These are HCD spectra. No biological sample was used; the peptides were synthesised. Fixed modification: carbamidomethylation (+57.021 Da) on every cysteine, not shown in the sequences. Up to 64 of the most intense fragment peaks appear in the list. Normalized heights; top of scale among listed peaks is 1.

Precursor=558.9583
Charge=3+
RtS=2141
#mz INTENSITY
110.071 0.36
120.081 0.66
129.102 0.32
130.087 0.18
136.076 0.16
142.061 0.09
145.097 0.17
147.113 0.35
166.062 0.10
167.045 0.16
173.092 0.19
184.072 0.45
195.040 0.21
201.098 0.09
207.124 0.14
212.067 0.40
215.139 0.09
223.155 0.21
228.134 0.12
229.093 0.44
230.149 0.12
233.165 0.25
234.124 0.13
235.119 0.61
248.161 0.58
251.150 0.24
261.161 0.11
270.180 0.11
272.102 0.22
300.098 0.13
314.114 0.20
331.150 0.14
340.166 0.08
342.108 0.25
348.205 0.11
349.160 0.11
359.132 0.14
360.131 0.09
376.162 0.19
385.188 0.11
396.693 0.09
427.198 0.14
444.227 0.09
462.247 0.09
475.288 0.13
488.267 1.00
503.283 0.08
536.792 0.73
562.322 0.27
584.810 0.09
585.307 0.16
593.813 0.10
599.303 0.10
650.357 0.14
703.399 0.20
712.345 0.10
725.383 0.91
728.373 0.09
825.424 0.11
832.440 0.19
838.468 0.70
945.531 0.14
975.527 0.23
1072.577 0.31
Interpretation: NNFINPHIYSGGITK (confident, 99%)
Formula: C76H115N21O22
Error: +0.3 ppm
Residues the ladder does not order: G11-I13
Interpreted peaks: 110.071 = Imm-H; 120.081 = Imm-F; 129.102 = y1-H2O; 130.087 = y1-NH3; 136.076 = Imm-Y; 147.113 = y1; 201.098 = a2; 207.124 = PH-CO internal; 212.067 = b2-NH3; 215.139 = IT internal; 223.155 = HI-CO internal; 228.134 = IN internal; 229.093 = b2; 230.149 = y2-H2O; 233.165 = FI-CO internal; 235.119 = PH internal; 248.161 = y2; 251.150 = HI internal; 261.161 = FI internal; 348.205 = PHI internal; 349.160 = NPH internal; 359.132 = b3-NH3; 376.162 = b3; 462.247 = INPH internal; 475.288 = y5; 488.267 = y9^2; 536.792 = y10^2; 562.322 = y6; 584.810 = y11-H2O^2; 585.307 = y11-NH3^2; 593.813 = y11^2; 650.357 = y12^2; 725.383 = y7; 838.468 = y8; 975.527 = y9; 1072.577 = y10